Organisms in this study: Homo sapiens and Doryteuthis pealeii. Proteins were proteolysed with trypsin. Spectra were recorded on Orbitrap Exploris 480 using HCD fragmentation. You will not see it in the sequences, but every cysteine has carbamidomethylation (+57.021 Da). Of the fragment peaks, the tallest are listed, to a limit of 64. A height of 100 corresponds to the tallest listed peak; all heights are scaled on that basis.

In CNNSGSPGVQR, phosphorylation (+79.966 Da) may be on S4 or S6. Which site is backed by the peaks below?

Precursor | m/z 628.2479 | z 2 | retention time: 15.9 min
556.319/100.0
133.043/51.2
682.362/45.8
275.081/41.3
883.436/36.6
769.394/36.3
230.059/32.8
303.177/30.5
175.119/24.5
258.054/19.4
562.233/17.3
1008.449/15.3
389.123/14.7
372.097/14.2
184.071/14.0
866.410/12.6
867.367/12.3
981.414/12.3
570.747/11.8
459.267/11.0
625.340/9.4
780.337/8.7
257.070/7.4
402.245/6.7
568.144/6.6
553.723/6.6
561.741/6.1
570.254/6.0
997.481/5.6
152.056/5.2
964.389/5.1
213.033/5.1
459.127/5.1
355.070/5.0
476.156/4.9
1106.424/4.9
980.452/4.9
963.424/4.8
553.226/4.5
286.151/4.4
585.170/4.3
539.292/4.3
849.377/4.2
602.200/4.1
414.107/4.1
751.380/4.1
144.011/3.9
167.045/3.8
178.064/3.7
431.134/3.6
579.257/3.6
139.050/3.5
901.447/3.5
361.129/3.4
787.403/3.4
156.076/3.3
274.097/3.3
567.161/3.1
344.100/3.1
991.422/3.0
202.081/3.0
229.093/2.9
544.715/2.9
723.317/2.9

Putting the modification on S6 matches b(4) at 476.156, y(6) at 723.317 and y(7) at 780.337; putting it on S4 does not. Assigned site S6: CNNSGS[Phospho]PGVQR.

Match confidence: confident, 99%
Ion assignments: 175.119: y(1), 303.177: y(2), 402.245: y(3), 459.267: y(4), 556.319: y(5), 723.317: y(6), 780.337: y(7), 867.367: y(8), 981.414: y(9), 275.081: b(2), 389.123: b(3), 476.156: b(4), 286.151: y(2)-NH3, 539.292: y(5)-NH3, 625.340: y(6)-H3PO4, 682.362: y(7)-H3PO4, 769.394: y(8)-H3PO4, 883.436: y(9)-H3PO4, 964.389: y(9)-NH3, 997.481: y(10)-H3PO4, 257.070: b(2)-H2O, 258.054: b(2)-NH3, 372.097: b(3)-NH3, 459.127: b(4)-NH3, 602.200: b(6)-H3PO4, 133.043: a(1), 361.129: a(3), 579.257: p-H3PO4++, 184.071: internal NS-H2O, 202.081: internal NS, 229.093: internal NN